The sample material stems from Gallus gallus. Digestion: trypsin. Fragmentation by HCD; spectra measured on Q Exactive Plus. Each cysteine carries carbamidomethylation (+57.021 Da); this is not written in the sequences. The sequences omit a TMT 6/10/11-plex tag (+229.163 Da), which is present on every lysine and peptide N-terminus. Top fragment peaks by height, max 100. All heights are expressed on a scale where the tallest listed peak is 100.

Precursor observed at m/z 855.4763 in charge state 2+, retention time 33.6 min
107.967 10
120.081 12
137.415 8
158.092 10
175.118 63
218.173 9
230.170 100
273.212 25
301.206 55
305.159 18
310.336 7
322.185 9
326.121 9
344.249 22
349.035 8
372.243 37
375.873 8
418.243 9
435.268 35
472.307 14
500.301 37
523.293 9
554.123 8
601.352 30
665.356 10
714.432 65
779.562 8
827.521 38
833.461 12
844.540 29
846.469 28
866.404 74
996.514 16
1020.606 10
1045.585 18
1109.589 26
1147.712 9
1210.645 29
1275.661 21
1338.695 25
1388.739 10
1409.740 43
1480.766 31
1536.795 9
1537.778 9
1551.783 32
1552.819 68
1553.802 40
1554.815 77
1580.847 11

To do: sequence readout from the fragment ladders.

The precursor, m/z 855.4763 with charge state 2+, has neutral mass 1708.938 Da.

Start at 19.018 (water plus a proton) and follow the y series from the C-terminus:
y1 175.118: +156.100 = R
y2 322.185: +147.067 = F
y3 435.268: +113.083 = L/I
y5 665.356: +230.088 = possibly E + T
y ion 996.514: +331.158 = a gap, not read here
y ion 1109.589: +113.075 = L/I
y ion 1210.645: +101.056 = T
y ion 1338.695: +128.050 = Q
y ion 1409.740: +71.045 = A
MH+ minus the last y ion: 300.21 = A with the terminal +229.16

From the N-terminus, the b series, with one proton (1.007) as its origin:
b1 301.206: +300.199 = A with the terminal +229.16
b2 372.243: +71.037 = A
b3 500.301: +128.058 = Q
b4 601.352: +101.051 = T
b5 714.432: +113.080 = L/I
b6 827.521: +113.089 = L/I
b ion 1045.585: +218.064 = possibly A + M(+15.99), or M + S
b ion 1275.661: +230.076 = possibly E + T
b ion 1388.739: +113.078 = L/I
What remains between the final b ion and the whole peptide (MH+, less water)? 303.20 = a gap, not read here

Putting the steps together: AAQTLL[218.064][230.076]LFR. This is not a full sequence. I and L are not distinguished.

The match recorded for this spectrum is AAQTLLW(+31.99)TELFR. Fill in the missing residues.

Gap 218.064 -> W(+31.99) (218.069)
Gap 230.076 -> TE (230.090)
Whole peptide: calculated 1708.935 Da, measured 1708.938.

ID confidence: 90%
Explained peaks: 175.118 is y1, 322.185 is y2, 435.268 is y3, 665.356 is y5, 996.514 is y7, 1109.589 is y8, 1210.645 is y9, 1338.695 is y10, 1409.740 is y11, 301.206 is b1, 372.243 is b2, 500.301 is b3, 601.352 is b4, 714.432 is b5, 827.521 is b6, 1045.585 is b7, 1275.661 is b9, 1388.739 is b10, 158.092 is y1-NH3, 305.159 is y2-NH3, 418.243 is y3-NH3, 866.404 is y6-NH3, 273.212 is a1, 344.249 is a2, 472.307 is a3, 846.469 is p-H2O^2, 120.081 is Imm-F, 230.170 is intact tag